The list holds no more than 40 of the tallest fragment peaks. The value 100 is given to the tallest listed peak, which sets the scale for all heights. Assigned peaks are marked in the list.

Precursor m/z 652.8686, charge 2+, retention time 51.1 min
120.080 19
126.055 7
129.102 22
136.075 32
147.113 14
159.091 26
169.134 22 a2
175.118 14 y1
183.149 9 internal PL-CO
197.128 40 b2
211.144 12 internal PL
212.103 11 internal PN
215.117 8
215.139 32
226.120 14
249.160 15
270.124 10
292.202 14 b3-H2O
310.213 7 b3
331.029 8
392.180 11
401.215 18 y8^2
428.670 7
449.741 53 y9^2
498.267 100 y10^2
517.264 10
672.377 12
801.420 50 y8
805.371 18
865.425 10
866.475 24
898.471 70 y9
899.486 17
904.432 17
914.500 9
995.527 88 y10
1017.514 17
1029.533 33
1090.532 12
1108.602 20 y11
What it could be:
- VPLPPPNGASSLR (confidence 90%)
PTMs: none
Mass error: -1.7 ppm
Explained intensity: 57%
Protein match: Amine oxidase [copper-containing] 2 (AOC2, O75106)
Species: Homo sapiens
Measured neutral mass: 1303.723 Da

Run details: The origin of the sample is Homo sapiens. Sample details: material: retinal pigment epithelium, organelle-enriched fraction; clinical group: early AMD (Minnesota Grading System stage 2). Protein digestion was performed with trypsin. The instrument used was Orbitrap Fusion Lumos.